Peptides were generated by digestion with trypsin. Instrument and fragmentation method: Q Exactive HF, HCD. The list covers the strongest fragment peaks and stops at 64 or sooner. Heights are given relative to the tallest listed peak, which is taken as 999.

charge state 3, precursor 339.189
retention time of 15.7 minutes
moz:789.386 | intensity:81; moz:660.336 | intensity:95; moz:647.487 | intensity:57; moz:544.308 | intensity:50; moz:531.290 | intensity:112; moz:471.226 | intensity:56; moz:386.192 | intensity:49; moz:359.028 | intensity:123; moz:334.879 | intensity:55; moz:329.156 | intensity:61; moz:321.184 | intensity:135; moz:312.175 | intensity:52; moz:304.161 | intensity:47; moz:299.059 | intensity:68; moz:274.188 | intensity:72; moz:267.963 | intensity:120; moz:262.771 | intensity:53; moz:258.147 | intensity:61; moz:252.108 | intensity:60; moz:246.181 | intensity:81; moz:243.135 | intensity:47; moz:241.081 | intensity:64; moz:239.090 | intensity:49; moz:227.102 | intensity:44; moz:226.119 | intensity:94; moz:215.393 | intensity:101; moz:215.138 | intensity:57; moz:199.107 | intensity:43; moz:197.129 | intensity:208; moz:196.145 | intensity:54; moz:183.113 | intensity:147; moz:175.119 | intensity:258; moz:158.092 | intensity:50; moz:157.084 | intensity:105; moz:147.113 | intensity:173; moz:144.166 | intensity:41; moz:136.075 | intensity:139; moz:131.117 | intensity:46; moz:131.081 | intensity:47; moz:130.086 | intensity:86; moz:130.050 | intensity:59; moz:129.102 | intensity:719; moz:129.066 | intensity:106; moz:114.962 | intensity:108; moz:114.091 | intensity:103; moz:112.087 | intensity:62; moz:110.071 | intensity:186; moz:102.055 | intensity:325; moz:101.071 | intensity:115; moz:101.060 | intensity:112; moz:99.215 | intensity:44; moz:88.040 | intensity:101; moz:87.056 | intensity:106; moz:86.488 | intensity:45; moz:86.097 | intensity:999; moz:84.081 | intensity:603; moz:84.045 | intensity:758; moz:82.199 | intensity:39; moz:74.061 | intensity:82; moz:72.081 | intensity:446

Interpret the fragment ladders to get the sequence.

In neutral form, the 3+ precursor at m/z 339.189 has a mass of 1014.545 Da.

y ions: C-terminus first, starting mass water plus a proton (19.018):
y1 147.113: +128.095 = K
y 531.290: +384.177 = unidentified residues
y 660.336: +129.046 = E
y 789.386: +129.050 = E
Remainder from the last y ion to MH+: 226.17 = a mass that would fit L/I + L/I

These steps get as far as [226.17 Da]EE[384.177 Da]K, leaving the gaps open.

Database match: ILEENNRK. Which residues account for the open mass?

226.17 Da is IL, whose residues add up to 226.168.
384.177 Da is NNR, whose residues add up to 384.187.
Peptide mass: 1014.546 Da (calculated).

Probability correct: 0.95
Ions assigned:
- y1, 147.113
- y1^2+, 74.061
- y4, 531.290
- y5, 660.336
- y6, 789.386
- y1-H2O, 129.102
- y1-NH3, 130.086
- y6-H2O^2+, 386.192
- immonium E-H2O, 84.045
- immonium K-NH3, 84.081
- immonium L/I, 86.097
- immonium N, 87.056
- immonium E, 102.055
- immonium R-NH3, 112.087